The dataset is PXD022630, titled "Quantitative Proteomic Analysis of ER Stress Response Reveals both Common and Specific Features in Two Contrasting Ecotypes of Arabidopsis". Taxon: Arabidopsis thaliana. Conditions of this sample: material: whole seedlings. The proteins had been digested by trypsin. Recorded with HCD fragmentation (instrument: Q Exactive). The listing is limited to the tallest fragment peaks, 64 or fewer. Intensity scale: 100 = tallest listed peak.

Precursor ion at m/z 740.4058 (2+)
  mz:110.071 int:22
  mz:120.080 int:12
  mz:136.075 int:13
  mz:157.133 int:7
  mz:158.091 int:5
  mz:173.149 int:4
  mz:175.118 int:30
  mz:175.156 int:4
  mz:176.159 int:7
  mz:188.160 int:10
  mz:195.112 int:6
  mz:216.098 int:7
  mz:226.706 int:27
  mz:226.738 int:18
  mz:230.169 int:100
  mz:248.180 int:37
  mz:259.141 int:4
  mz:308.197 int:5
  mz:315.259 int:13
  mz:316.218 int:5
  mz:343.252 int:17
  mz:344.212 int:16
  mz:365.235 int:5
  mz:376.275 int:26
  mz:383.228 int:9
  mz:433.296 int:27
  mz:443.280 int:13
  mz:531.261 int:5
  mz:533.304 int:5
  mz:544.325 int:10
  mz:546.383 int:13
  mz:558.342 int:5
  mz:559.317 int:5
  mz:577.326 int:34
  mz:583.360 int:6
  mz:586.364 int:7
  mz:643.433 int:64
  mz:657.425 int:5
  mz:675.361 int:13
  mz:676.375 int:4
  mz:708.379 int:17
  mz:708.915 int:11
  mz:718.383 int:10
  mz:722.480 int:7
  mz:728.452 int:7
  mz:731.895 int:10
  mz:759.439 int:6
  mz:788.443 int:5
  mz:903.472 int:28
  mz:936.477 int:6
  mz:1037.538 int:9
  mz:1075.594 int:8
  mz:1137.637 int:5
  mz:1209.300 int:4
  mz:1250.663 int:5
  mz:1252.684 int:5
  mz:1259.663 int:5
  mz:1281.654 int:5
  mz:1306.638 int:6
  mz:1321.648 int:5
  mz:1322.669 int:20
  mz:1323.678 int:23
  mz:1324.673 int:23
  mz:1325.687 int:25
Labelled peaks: y1 (175.118) | y5 (577.326) | y8 (936.477) | y9 (1037.538) | b1 (344.212) | b2 (443.280) | b3 (544.325) | b4 (675.361) | b5 (788.443) | b6 (903.472) | y1-NH3 (158.091) | y2-NH3 (259.141) | y5-H2O (559.317) | a1 (316.218) | prec-NH3++ (731.895) | tag ion (230.169) | b4 isotope (676.375)
Candidate peptides:
1. [TMT6plex]-NVTMLDITSTR | 99%
Error: +0.3 ppm | Backbone bonds with an ion: 7 of 10 | Observed mass: 1478.797 Da